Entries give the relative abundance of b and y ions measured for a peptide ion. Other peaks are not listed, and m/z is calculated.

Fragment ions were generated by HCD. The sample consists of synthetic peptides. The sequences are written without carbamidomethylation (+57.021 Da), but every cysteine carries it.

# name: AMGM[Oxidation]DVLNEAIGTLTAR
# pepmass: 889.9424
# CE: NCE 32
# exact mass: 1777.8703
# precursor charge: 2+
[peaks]
175.119/14 = y(1); 203.085/6 = b(2); 246.156/8 = y(2); 260.106/20 = b(3); 347.204/16 = y(3);
407.142/9 = b(4); 460.288/10 = y(4); 522.169/12 = b(5); 561.336/9 = y(5); 618.357/72 = y(6);
621.237/12 = b(6); 731.441/32 = y(7); 734.321/4 = b(7); 802.478/49 = y(8); 848.364/2 = b(8);
854.424/2 = y(16)(2+); 931.521/37 = y(9); 977.407/3 = b(9); 1045.564/85 = y(10); 1048.444/3 = b(10);
1158.648/100 = y(11); 1257.716/17 = y(12); 1372.743/24 = y(13); 1576.800/3 = y(15)

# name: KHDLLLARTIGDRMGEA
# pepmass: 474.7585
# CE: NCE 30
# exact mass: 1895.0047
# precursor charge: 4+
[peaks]
191.098/5 = b(3)(2+); 219.098/1 = y(2); 247.640/5 = b(4)(2+); 266.161/5 = b(2); 276.119/1 = y(3);
304.182/11 = b(5)(2+); 350.214/1 = b(9)(3+); 360.724/2 = b(6)(2+); 369.185/1 = y(10)(3+); 381.188/12 = b(3);
407.159/1 = y(4); 430.559/1 = y(12)(3+); 468.254/2 = y(13)(3+); 494.272/17 = b(4); 497.291/2 = b(13)(3+);
524.817/2 = b(9)(2+); 540.972/1 = b(14)(3+); 553.275/4 = y(10)(2+); 559.979/6 = b(15)(3+); 563.261/3 = y(5);
588.793/55 = y(11)(2+); 602.993/29 = b(16)(3+); 607.356/12 = b(5); 645.335/100 = y(12)(2+); 667.383/2 = b(12)(2+);
678.288/1 = y(6); 701.877/14 = y(13)(2+); 735.309/4 = y(7); 758.419/3 = y(14)(2+); 848.393/1 = y(8);
949.441/1 = y(9)

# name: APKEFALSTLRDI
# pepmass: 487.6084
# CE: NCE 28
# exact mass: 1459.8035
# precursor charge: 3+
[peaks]
132.102/3 = y(1); 169.097/4 = b(2); 247.129/2 = y(2); 258.661/1 = y(4)(2+); 287.155/2 = b(5)(2+);
297.192/2 = b(3); 309.184/13 = y(5)(2+); 322.674/10 = b(6)(2+); 352.701/7 = y(6)(2+); 379.216/5 = b(7)(2+);
403.230/14 = y(3); 409.243/2 = y(7)(2+); 422.732/4 = b(8)(2+); 426.235/3 = b(4); 473.256/1 = b(9)(2+);
516.314/36 = y(4); 573.303/15 = b(5); 607.848/2 = b(11)(2+); 617.362/47 = y(5); 644.340/81 = b(6);
646.864/3 = y(11)(2+); 665.362/2 = b(12)(2+); 695.390/5 = y(12)(2+); 704.394/100 = y(6); 757.424/16 = b(7);
817.478/11 = y(7); 844.456/2 = b(8); 888.515/1 = y(8); 945.504/1 = b(9); 1035.583/1 = y(9);
1164.626/1 = y(10)